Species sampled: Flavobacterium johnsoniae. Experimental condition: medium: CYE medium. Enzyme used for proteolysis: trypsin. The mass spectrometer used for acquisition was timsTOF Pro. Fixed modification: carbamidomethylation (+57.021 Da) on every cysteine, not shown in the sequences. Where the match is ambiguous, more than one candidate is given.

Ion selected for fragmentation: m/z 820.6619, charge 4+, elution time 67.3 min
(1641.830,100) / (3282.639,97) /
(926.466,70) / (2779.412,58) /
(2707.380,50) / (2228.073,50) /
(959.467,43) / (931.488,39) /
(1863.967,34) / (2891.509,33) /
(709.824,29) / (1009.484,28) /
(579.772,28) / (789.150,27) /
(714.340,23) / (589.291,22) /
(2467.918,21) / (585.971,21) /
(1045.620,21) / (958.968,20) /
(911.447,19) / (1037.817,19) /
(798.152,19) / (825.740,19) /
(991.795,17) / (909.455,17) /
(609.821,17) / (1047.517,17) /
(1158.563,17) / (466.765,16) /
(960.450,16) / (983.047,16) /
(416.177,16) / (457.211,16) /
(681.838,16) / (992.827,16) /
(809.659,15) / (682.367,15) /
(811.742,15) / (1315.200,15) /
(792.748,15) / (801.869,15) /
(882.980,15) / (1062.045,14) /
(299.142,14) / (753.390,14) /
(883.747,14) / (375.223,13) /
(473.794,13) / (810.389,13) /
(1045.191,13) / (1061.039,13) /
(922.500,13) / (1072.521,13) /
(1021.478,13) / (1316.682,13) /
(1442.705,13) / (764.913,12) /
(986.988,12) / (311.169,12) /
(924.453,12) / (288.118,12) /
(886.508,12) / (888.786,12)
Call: not identified
Precursor neutral mass: 3278.618 Da